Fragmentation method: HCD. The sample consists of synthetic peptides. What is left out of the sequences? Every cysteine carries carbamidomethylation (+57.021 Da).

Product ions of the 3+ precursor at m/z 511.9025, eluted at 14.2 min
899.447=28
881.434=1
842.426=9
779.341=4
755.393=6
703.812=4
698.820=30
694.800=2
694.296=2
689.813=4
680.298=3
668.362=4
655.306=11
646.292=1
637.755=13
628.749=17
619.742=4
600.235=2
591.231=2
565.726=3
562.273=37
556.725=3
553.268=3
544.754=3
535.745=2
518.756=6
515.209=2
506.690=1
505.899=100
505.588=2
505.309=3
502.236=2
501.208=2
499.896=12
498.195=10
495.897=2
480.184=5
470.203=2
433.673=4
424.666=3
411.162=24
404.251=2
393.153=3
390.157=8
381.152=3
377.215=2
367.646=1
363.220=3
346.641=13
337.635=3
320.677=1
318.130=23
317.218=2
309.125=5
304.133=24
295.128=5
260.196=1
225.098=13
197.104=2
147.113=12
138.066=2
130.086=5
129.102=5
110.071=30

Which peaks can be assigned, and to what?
[(147.113, "y_1"), (260.196, "y_2"), (317.218, "y_3"), (404.251, "y_4"), (668.362, "y_6"), (755.393, "y_7"), (842.426, "y_8"), (899.447, "y_9"), (518.756, "y_10^2"), (562.273, "y_11^2"), (655.306, "y_13^2"), (698.820, "y_14^2"), (225.098, "b_2"), (411.162, "b_4"), (498.195, "b_5"), (318.130, "b_6^2"), (346.641, "b_7^2"), (390.157, "b_8^2"), (433.673, "b_9^2"), (515.209, "b_10^2"), (565.726, "b_11^2"), (637.755, "b_13^2"), (694.296, "b_14^2"), (129.102, "y_1-18"), (130.086, "y_1-17"), (881.434, "y_9-18"), (553.268, "y_11-18^2"), (689.813, "y_14-18^2"), (393.153, "b_4-18"), (480.184, "b_5-18"), (309.125, "b_6-18^2"), (337.635, "b_7-18^2"), (381.152, "b_8-18^2"), (424.666, "b_9-18^2"), (556.725, "b_11-18^2"), (600.235, "b_12-18^2"), (628.749, "b_13-18^2"), (197.104, "a_2"), (470.203, "a_5"), (505.899, "precursor-18^3"), (110.071, "imm H"), (694.800, "b_14^2+i")]

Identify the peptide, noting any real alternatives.
HSADSHGSSYTSGIK
Assignment confidence: very strong, 99%

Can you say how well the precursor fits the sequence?
The calculated m/z comes out at 511.9025, for an error of +0.1 ppm.

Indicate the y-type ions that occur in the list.
y1, y2, y3, y4, y6, y7, y8, y9, y10, y11, y13 and y14.

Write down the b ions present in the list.
b2, b4, b5, b6, b7, b8, b9, b10, b11, b13 and b14.

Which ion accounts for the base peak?
m/z 505.899, ion precursor-18^3, the whole peptide after loss of water.